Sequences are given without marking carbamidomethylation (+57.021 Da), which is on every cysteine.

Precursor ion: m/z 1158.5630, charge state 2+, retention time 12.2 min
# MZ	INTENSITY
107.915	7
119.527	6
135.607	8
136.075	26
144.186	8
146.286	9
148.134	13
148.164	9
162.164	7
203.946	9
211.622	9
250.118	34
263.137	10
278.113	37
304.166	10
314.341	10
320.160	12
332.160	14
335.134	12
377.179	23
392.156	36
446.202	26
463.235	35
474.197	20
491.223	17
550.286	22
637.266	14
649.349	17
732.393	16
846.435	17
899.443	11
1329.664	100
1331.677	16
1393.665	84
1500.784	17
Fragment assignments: 550.286 y_5, 649.349 y_6, 1393.665 y_13, 278.113 b_2, 335.134 b_3, 392.156 b_4, 491.223 b_5, 732.393 y_7-CH4SO, 846.435 y_8-CH4SO, 1329.664 y_13-CH4SO, 474.197 b_5-NH3, 637.266 b_6-NH3, 250.118 a_2, 263.137 internal-VY, 320.160 internal-GVY, 377.179 internal-YGGV, 136.075 Imm-Y
Candidate peptides:
1. NYGGVYVGLPSEAVNM(ox)VSSQTK | 90%
Modifications: oxidation on M16
Intensity explained: 69%
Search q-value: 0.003
Neutral mass: 2315.111 Da

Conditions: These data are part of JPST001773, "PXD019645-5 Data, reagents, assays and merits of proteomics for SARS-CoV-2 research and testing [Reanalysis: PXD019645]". Proteolysis was carried out with trypsin. MS used: Orbitrap Fusion Lumos.